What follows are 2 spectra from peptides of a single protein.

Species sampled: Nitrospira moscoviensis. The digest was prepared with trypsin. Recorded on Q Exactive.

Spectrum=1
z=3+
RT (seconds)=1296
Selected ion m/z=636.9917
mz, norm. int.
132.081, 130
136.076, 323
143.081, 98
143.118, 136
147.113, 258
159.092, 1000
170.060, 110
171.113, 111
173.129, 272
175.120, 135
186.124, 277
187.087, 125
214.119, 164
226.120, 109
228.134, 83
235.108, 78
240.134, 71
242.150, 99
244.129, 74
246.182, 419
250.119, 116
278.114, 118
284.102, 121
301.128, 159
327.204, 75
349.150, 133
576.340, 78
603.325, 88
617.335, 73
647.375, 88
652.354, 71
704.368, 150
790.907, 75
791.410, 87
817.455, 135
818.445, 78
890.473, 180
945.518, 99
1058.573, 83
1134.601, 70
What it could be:
1) AAWNYAVDKGWASKDVK - secure, 99%
What each peak is: {"Imm-Y": 136.076, "b2": 143.081, "int AV-CO": 143.118, "y1": 147.113, "Imm-W": 159.092, "int AV": 171.113, "int KG": 186.124, "int YA": 235.108, "int DK": 244.129, "y2": 246.182, "int NY-CO": 250.119, "int NY": 278.114, "int WN": 301.128, "int NYA": 349.150, "y5": 576.340, "y6": 647.375, "y12++": 652.354, "y14++": 790.907, "y14++ isotope": 791.410, "y8": 890.473}

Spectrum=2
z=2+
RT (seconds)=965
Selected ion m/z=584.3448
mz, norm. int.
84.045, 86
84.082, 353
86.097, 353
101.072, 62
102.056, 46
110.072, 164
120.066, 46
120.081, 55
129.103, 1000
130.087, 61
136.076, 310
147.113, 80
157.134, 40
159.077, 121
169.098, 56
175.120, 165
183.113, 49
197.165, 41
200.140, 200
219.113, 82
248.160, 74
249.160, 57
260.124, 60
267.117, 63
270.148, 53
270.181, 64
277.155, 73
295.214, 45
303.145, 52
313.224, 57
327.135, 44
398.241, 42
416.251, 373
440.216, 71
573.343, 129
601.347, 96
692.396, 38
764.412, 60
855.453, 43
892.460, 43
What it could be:
1) AKLYYIPATK - secure, 99%
What each peak is: {"Imm-K-NH3": 84.082, "Imm-L/I": 86.097, "y1-H2O": 129.103, "y1-NH3": 130.087, "Imm-Y": 136.076, "y1": 147.113, "b2-NH3": 183.113, "b2": 200.140, "y2": 248.160, "b3-H2O": 295.214, "b3": 313.224, "y4-H2O": 398.241, "y4": 416.251, "int LYY": 440.216, "y6": 692.396, "y7": 855.453}

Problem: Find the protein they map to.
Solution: 2-oxoglutarate:ferredoxin oxidoreductase, gamma subunit (forC, A0A0K2G856).

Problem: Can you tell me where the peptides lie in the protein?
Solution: AKLYYIPATK (124-133), AAWNYAVDKGWASKDVK (211-227).

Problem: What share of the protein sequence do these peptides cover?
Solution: 11% of the protein: 27 of 239 residues.